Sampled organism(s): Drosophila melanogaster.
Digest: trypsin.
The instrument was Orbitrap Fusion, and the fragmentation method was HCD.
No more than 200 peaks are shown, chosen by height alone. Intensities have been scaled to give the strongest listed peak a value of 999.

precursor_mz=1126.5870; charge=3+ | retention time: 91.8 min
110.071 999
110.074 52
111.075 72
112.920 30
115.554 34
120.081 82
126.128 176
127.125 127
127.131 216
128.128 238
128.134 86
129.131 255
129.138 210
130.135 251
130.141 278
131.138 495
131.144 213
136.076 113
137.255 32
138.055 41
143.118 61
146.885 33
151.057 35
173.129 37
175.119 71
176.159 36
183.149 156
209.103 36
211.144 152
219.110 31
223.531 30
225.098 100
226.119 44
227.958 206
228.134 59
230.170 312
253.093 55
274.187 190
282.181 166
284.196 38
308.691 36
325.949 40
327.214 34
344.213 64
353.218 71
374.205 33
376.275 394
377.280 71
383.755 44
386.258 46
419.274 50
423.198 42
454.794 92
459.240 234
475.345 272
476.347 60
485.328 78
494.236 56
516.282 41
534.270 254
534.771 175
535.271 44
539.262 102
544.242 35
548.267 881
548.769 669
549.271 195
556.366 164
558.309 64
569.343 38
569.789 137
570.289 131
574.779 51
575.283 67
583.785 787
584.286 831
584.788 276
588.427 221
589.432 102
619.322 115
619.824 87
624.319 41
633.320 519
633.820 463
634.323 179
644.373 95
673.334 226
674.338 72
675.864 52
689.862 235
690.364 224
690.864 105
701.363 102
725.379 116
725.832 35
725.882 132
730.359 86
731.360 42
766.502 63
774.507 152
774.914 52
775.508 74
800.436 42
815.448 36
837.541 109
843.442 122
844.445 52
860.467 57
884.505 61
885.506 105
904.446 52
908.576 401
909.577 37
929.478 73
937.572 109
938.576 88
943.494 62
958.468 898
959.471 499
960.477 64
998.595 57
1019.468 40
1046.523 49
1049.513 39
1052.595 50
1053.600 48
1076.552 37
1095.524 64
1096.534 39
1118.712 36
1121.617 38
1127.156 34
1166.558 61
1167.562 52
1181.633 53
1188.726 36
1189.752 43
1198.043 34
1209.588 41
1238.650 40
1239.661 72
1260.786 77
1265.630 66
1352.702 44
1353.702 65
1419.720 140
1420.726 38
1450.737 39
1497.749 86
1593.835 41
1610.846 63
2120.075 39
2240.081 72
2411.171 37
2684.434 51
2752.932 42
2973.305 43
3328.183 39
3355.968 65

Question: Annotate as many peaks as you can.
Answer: y1 = 376.275, y2 = 475.345, y3 = 588.427, y4 = 774.507, y5 = 937.572, y6 = 1052.595, y7 = 1181.633, y8 = 1238.650, y9 = 1352.702, b1 = 344.213, b2 = 459.240, b3 = 558.309, b4 = 673.334, b5 = 730.359, b6 = 843.442, b7 = 958.468, b8 = 1095.524, b8²⁺ = 548.267, b9 = 1166.558, b9²⁺ = 583.785, b10 = 1265.630, b10²⁺ = 633.320, b11²⁺ = 689.862, b12²⁺ = 725.379, b13²⁺ = 774.914, b8-H2O²⁺ = 539.262, b9-H2O²⁺ = 574.779, b10-H2O²⁺ = 624.319, a6 = 815.448, HA internal = 209.103, DH-CO internal = 225.098, IN internal = 228.134, DH internal = 253.093, AVL internal = 284.196, GLDH internal = 423.198, imm(H) = 110.071, imm(Y) = 136.076, cleaved tag = 230.170, tag reporter = 126.128, tag reporter = 127.125, tag reporter = 127.131, tag reporter = 128.128, tag reporter = 128.134, tag reporter = 129.131, tag reporter = 129.138, tag reporter = 130.135, tag reporter = 130.141, tag reporter = 131.138, tag reporter = 131.144, imm(H) iso1 = 111.075, y1 iso1 = 377.280, y2 iso1 = 476.347, b8²⁺ iso1 = 548.769, b8²⁺ iso2 = 549.271, b9-H2O²⁺ iso1 = 575.283, b9²⁺ iso1 = 584.286, b9²⁺ iso2 = 584.788, y3 iso1 = 589.432, b10²⁺ iso1 = 633.820, b10²⁺ iso2 = 634.323, b4 iso1 = 674.338, b11²⁺ iso1 = 690.364, b11²⁺ iso2 = 690.864, b12²⁺ iso1 = 725.882, b5 iso1 = 731.360, y4 iso1 = 775.508, b6 iso1 = 844.445, y5 iso1 = 938.576, b7 iso1 = 959.471, b7 iso2 = 960.477, y6 iso1 = 1053.600, b8 iso1 = 1096.534, b9 iso1 = 1167.562, y9 iso1 = 1353.702

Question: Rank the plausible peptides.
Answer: [TMT6plex]-NDVDGLDHAVLAVGYGSINGEDYWLVK[TMT6plex]
Confidence: 99%

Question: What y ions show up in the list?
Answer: y1, y2, y3, y4, y5, y6, y7, y8 and y9.

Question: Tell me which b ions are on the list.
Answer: b1, b2, b3, b4, b5, b6, b7, b8, b9, b10, b11, b12 and b13.

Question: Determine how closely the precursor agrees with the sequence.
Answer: The m/z calculates to 1126.5854, so the error is +1.4 ppm.

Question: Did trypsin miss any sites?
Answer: No missed sites.